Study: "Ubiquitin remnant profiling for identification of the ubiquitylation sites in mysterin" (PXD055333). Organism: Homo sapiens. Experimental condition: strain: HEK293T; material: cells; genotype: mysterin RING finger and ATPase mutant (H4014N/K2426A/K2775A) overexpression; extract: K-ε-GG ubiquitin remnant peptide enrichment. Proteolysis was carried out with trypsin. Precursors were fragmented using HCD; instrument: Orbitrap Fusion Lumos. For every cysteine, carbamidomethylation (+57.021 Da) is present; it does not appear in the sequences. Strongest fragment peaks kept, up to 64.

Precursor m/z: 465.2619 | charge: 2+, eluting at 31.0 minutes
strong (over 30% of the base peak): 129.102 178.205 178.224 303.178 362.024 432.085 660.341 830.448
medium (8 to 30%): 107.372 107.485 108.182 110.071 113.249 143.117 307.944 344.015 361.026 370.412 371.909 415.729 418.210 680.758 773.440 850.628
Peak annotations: 129.102 a2+, 303.178 y2+, 415.729 y6++, 418.210 y3+, 660.341 y4+, 773.440 y5+, 830.448 y6+
Best candidate: VGLK[GG]DQR 0.99
Modified residues: a diglycine remnant of ubiquitin on K4
Elemental formula: C38H68N14O13
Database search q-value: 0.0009
Protein match: Chromosome transmission fidelity protein 18 homolog (CHTF18, Q8WVB6)
Observed mass: 928.509 Da